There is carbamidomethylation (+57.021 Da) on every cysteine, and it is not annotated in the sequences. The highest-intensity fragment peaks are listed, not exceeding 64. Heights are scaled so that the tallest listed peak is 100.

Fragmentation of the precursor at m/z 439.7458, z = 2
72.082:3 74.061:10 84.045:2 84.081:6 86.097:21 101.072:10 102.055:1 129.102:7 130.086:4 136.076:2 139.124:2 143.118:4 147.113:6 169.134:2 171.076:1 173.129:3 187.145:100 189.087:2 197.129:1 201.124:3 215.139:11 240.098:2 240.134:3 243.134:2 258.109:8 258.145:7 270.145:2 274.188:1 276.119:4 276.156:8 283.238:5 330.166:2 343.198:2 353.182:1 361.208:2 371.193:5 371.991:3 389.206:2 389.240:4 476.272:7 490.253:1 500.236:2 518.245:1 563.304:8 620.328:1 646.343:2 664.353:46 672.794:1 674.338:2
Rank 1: TITSSLEK (high)
PTMs: none | Chemical formula: C37H67N9O15 | Monoisotopic mass: 877.4757 Da | Precursor error: +1.6 ppm | Intensity explained: 84% | Bond coverage: 6 of 7 | From protein: Alcohol dehydrogenase, iron-dependent (FUT82_01120, A0A0B7GWS6) | Stretches of unproven order: T1-I2
Peak annotations: a1 at 74.061 | Imm-E-H2O at 84.045 | Imm-K-NH3 at 84.081 | Imm-L/I at 86.097 | Imm-E at 102.055 | y1-H2O at 129.102 | y1-NH3 at 130.086 | y1 at 147.113 | internal TS-H2O at 171.076 | internal SL-CO at 173.129 | a2 at 187.145 | internal TS at 189.087 | b2-H2O at 197.129 | internal SL at 201.124 | b2 at 215.139 | internal LE at 243.134 | internal TSS-H2O at 258.109 | y2-H2O at 258.145 | internal TSS at 276.119 | y2 at 276.156 | internal SLE at 330.166 | internal ITSS at 389.206 | y3 at 389.240 | y4 at 476.272 | b5 at 490.253 | y5 at 563.304 | y6-H2O at 646.343 | y6 at 664.353

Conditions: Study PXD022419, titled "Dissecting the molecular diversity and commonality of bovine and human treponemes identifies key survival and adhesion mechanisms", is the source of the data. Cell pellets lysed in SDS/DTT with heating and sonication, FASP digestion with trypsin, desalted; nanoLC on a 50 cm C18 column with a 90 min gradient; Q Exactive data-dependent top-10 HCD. The sample: organism: Treponema phagedenis; material: cell pellet. Protein cleavage by trypsin. Measurements were performed with Q Exactive as the instrument.